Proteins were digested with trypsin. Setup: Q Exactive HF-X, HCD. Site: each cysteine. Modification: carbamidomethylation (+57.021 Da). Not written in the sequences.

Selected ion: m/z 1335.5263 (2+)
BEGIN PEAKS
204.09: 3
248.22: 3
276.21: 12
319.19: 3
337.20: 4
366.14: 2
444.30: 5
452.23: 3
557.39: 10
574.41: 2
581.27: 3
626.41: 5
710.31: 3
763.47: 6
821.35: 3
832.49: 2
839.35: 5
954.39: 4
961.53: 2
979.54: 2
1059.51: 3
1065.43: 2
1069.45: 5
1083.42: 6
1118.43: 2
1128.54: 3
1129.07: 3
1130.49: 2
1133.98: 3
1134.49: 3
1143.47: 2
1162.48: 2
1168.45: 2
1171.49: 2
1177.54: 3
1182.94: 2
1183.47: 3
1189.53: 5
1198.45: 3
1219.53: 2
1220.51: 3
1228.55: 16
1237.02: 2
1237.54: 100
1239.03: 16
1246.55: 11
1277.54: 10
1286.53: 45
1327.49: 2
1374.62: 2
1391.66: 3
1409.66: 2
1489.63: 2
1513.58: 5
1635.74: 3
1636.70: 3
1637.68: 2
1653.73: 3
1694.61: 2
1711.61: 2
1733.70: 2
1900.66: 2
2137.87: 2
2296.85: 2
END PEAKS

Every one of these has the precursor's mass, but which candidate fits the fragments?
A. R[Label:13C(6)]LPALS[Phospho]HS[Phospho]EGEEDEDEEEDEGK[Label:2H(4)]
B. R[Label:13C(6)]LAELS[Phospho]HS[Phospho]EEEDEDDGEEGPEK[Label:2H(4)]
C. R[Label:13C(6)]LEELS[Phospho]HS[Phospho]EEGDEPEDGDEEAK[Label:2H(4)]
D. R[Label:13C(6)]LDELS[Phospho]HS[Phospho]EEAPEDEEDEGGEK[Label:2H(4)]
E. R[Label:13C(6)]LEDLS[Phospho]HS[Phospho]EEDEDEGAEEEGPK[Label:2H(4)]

Candidate A, R[Label:13C(6)]LPALS[Phospho]HS[Phospho]EGEEDEDEEEDEGK[Label:2H(4)].

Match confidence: 0.99
Assignments: 248.22 -> a2 | 276.21 -> b2 | 319.19 -> y3-H2O | 337.20 -> y3 | 444.30 -> b4 | 452.23 -> y4 | 557.39 -> b5 | 581.27 -> y5 | 626.41 -> b6-H3PO4 | 710.31 -> y6 | 763.47 -> b7-H3PO4 | 821.35 -> y7-H2O | 839.35 -> y7 | 954.39 -> y8 | 1059.51 -> b9-H3PO4 | 1065.43 -> y9-H2O | 1083.42 -> y9 | 1118.43 -> b19-H3PO4(2+) | 1182.94 -> b20-H3PO4(2+) | 1198.45 -> y10 | 1286.53 -> p-H3PO4(2+) | 1327.49 -> y11 | 1374.62 -> b12-H3PO4 | 1489.63 -> b13-H3PO4 | 1513.58 -> y13 | 1711.61 -> y15-H3PO4 | 1733.70 -> b15-H3PO4 | 2296.85 -> y20-H3PO4